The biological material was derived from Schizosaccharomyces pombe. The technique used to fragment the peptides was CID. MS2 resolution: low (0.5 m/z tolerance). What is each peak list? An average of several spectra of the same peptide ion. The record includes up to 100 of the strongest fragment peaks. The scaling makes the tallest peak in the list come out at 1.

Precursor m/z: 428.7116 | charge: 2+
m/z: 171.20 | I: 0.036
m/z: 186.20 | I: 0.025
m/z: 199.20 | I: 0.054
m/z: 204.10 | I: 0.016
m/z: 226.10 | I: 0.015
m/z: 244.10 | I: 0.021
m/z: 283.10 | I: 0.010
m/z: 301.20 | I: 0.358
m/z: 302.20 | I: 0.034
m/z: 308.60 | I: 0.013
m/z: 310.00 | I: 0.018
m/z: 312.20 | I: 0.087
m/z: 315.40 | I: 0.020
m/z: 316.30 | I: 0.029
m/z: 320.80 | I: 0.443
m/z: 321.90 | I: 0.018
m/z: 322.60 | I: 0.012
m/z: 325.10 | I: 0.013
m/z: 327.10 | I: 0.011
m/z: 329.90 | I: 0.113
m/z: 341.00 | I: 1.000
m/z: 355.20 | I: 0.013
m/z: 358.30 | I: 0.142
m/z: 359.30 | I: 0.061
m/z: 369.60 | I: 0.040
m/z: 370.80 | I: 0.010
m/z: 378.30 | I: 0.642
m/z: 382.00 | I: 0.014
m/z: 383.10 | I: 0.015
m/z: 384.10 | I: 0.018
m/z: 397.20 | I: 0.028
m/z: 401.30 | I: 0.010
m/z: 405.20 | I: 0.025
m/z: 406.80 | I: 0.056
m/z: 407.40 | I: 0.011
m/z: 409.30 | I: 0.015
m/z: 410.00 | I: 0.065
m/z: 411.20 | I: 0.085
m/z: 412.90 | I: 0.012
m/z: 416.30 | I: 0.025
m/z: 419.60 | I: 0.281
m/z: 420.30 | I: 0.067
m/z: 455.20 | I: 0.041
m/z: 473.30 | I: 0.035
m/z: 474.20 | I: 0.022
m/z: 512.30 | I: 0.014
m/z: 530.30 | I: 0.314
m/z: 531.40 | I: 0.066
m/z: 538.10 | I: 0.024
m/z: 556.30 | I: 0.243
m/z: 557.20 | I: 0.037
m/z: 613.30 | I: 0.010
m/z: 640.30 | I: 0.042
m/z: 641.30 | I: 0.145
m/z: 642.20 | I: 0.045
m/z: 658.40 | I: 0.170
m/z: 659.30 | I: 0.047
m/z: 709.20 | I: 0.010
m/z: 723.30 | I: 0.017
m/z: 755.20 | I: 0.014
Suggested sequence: TPQGGDGPK, 0.99
Modified residues: none
Molecular formula: C35H57N11O14
Matched intensity: 60%
Bonds covered: 7 of 8
Order not shown by the fragments: P8-K9
Identified fragments: y2 +PK (244.10) | y3 +G (301.20) | y4 +D (416.30) | y5 +G (473.30) | y6 +G (530.30) | y7 +Q (658.40) | y7++ (329.90) | y8++ +P (378.30) | b2 +TP (199.20) | b6 (556.30) | y5-H2O (455.20) | y7-H2O (640.30) | y7-NH3 (641.30) | y7-H2O++ (320.80) | a2 (171.20) | precursor-H2O++ (419.60) | y6 13C (531.40) | b6 13C (557.20) | y7-NH3 13C (642.20) | y7 13C (659.30)